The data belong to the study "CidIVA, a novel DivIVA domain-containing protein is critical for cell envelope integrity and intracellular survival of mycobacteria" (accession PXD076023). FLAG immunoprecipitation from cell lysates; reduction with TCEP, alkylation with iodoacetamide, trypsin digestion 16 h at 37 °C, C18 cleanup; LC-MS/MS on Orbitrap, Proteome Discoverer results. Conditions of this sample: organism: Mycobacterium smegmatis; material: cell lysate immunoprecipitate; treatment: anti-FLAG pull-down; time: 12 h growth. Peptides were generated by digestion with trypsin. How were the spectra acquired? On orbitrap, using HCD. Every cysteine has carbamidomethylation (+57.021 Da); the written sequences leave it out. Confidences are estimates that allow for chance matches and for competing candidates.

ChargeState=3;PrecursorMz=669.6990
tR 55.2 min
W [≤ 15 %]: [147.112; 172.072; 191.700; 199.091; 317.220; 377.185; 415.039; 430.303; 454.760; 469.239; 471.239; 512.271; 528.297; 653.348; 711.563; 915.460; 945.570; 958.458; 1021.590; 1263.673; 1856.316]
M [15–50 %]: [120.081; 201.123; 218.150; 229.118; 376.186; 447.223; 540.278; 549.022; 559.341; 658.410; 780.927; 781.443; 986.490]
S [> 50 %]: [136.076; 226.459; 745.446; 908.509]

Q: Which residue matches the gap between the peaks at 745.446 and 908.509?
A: The peaks are 163.063 apart, matching tyrosine (Y) with residue mass 163.063.

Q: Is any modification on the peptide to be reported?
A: No modification to report.

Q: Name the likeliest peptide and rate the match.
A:
* LDFAPSLGNALYSVELVAK | 0.99

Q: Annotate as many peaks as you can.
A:
- y1 +K, 147.112
- y2 +A, 218.150
- y3 +V, 317.220
- y4 +L, 430.303
- y5 +E, 559.341
- y6 +V, 658.410
- y7 +S, 745.446
- y8 +Y, 908.509
- y8++, 454.760
- y9 +L, 1021.590
- y12 +GNA, 1263.673
- y15++ +PSL, 780.927
- b2 +LD, 229.118
- b3 +F, 376.186
- b4 +A, 447.223
- b9, 915.460
- b10 +A, 986.490
- a2, 201.123
- internal-GN, 172.072
- internal-PSLGN, 469.239
- internal-PSLGNA, 540.278
- immonium F, 120.081
- immonium Y, 136.076